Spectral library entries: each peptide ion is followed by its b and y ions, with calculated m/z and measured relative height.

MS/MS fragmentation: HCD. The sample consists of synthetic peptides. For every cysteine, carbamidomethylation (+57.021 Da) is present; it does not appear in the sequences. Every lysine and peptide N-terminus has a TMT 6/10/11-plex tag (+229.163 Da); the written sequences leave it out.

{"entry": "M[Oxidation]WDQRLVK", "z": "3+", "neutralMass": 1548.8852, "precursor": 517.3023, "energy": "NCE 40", "mz": [372.768,376.276,377.206,436.798,475.344,494.311,587.351,588.428,678.312], "intensity": [3,32,3,100,23,2,4,19,5], "assignment": ["y4^2+","y1","b1","y5^2+","y2","y6^2+","y7^2+","y3","b3"]}

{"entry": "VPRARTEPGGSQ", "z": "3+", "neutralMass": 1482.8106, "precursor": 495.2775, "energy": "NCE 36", "mz": [147.076,234.108,291.130,291.700,329.239,348.151,405.269,445.204,455.793,520.314,568.841,578.297,597.351,625.862,669.378,902.433], "intensity": [100,35,3,13,29,1,8,47,4,47,2,11,19,40,31,4], "assignment": ["y1","y2","y3","b3^2+","b1","y4","b5^2+","y5","b6^2+","b7^2+","b8^2+","y11^2+","b9^2+","b10^2+","b11^2+","y9"]}

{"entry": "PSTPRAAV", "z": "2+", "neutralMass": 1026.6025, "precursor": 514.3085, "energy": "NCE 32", "mz": [118.086,189.123,260.160,384.732,414.255,420.250,455.769,513.314,515.303,614.362,701.394], "intensity": [13,32,5,82,13,26,45,26,100,8,16], "assignment": ["y1","y2","y3","b5^2+","b2","b6^2+","b7^2+","y5","b3","y6","y7"]}

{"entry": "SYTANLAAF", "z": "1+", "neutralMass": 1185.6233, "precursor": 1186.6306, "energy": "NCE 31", "mz": [317.202,480.266,581.313,652.350,766.393,879.477,950.514,1021.552], "intensity": [13,20,34,35,100,63,56,21], "assignment": ["b1","b2","b3","b4","b5","b6","b7","b8"]}

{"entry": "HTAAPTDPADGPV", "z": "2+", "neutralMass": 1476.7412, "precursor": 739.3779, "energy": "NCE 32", "mz": [215.139,272.160,367.229,387.187,458.225,462.243,468.277,510.769,539.314,546.288,555.277,603.801,610.351,632.312,670.304,680.838,808.451,868.405,923.478,939.442,1020.531,1091.568,1206.595,1263.617], "intensity": [81,25,13,7,2,28,10,8,28,4,34,8,81,8,2,2,11,5,100,2,2,13,21,22], "assignment": ["y2","y3","b1","y4","y5","b7^2+","b2","b8^2+","b3","b9^2+","y6","b10^2+","b4","b11^2+","y7","b12^2+","b6","y9","b7","y10","b8","b9","b10","b11"]}

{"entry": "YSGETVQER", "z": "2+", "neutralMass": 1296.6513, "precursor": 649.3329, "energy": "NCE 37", "mz": [175.119,304.162,393.234,432.220,480.266,531.289,537.287,632.336,666.330,761.379,767.377,818.400,866.446,905.432,994.504,1123.547], "intensity": [82,9,29,7,13,7,12,30,60,3,100,19,54,64,30,37], "assignment": ["y1","y2","b1","y3","b2","y4","b3","y5","b4","y6","b5","y7","b6","y8","b7","b8"]}

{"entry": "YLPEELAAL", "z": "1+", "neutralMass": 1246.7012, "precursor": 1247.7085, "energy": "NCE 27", "mz": [393.234,506.318,603.370,732.413,742.398,855.482,861.456,974.540,1045.577,1116.614], "intensity": [28,100,3,18,23,11,49,57,64,66], "assignment": ["b1","b2","b3","b4","y7","y8","b5","b6","b7","b8"]}